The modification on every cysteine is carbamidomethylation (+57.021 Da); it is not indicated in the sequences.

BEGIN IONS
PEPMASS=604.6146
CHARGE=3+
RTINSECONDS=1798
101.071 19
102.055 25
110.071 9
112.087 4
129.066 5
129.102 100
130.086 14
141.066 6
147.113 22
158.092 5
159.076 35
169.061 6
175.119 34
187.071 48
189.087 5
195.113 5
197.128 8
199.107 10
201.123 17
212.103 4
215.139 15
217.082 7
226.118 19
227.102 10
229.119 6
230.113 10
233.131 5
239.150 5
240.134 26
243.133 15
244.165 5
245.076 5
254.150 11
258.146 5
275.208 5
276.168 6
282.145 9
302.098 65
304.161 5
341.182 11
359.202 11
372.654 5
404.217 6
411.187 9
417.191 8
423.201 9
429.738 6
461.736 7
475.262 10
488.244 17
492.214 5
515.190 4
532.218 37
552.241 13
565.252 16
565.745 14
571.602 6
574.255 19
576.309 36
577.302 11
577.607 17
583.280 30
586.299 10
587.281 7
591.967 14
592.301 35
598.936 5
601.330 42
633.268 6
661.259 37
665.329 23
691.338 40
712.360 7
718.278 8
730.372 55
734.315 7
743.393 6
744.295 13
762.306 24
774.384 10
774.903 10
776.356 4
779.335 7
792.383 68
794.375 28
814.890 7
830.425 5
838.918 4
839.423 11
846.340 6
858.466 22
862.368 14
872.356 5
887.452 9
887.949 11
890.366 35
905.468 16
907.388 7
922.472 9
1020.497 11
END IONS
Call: RMEDETQKELETM[+15.9949]R
Match confidence: 0.99
PTMs: oxidation on M13; Chemical formula: C71H122N22O29S2; Error: +1.7 ppm; Explained intensity: 40%; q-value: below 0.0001; Measured neutral mass: 1810.822 Da; Residues whose order the peaks leave open: R1-E3, T12-M13
Ions assigned:
* 101.071 = imm(Q)
* 102.055 = imm(E)
* 112.087 = imm(R-NH3)
* 158.092 = y1-NH3
* 175.119 = y1
* 212.103 = y3++
* 359.202 = y3-CH4SO
* 372.654 = b6-H2O++
* 417.191 = b3
* 423.201 = y3
* 429.738 = y7-CH4SO++
* 461.736 = y7++
* 488.244 = y4-CH4SO
* 515.190 = b4-NH3
* 532.218 = b4
* 552.241 = y4
* 565.252 = b9-H2O++
* 565.745 = b9-NH3++
* 574.255 = b9++
* 583.280 = prec-CH4SO+++
* 598.936 = prec-NH3+++
* 601.330 = y5-CH4SO
* 633.268 = a5
* 661.259 = b5
* 665.329 = y5
* 730.372 = y6-CH4SO
* 734.315 = a6
* 744.295 = b6-H2O
* 762.306 = b6
* 776.356 = y6-H2O
* 794.375 = y6
* 858.466 = y7-CH4SO
* 862.368 = a7
* 872.356 = b7-H2O
* 890.366 = b7
* 922.472 = y7

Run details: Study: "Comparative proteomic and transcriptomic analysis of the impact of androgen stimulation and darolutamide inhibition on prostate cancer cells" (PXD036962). The sample analysed here came from Homo sapiens. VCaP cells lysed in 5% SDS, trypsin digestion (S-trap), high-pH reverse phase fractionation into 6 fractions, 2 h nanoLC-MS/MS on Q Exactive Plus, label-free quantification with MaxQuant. Sample details: strain: VCaP; material: prostate cancer cell line. The sample was digested using trypsin. Mass spectrometer Q Exactive Plus, fragmentation HCD.